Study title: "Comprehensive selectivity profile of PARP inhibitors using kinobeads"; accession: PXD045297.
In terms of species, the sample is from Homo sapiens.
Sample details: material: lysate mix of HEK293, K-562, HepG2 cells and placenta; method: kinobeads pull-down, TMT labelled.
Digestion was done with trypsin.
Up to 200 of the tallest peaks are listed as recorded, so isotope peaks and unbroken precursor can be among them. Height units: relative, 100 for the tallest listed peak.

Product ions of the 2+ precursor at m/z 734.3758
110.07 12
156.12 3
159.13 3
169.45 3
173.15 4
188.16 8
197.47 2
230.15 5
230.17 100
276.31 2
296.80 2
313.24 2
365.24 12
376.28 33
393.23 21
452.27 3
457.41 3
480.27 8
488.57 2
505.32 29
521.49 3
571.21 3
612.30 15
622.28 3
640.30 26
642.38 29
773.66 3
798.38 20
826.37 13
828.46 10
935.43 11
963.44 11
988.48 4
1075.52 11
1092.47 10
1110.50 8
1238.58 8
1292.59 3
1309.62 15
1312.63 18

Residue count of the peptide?
A total of 7 residues.

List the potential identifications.
(tmt)-YSC(cam)WHEK(tmt)
Confidence: 0.99

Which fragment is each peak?
110.07 → imm(H)
230.17 → intact tag
365.24 → a(1)+
376.28 → y(1)+
393.23 → b(1)+
452.27 → a(2)+
480.27 → b(2)+
505.32 → y(2)+
571.21 → int SC(cam)WH
612.30 → a(3)+
622.28 → b(3)-H2O+
640.30 → b(3)+
642.38 → y(3)+
798.38 → a(4)+
826.37 → b(4)+
828.46 → y(4)+
935.43 → a(5)+
963.44 → b(5)+
988.48 → y(5)+
1075.52 → y(6)+
1092.47 → b(6)+

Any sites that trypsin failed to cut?
No.

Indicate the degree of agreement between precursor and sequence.
Computed m/z 734.3764, giving -0.8 ppm error.

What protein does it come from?
Tyrosine-protein kinase BTK (BTK, Q06187), residues 631 to 637; it is shared, with other genes numbering 1.

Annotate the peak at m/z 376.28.
Assignment for m/z 376.28: y(1)+, i.e. the last residue (K), charge 1+.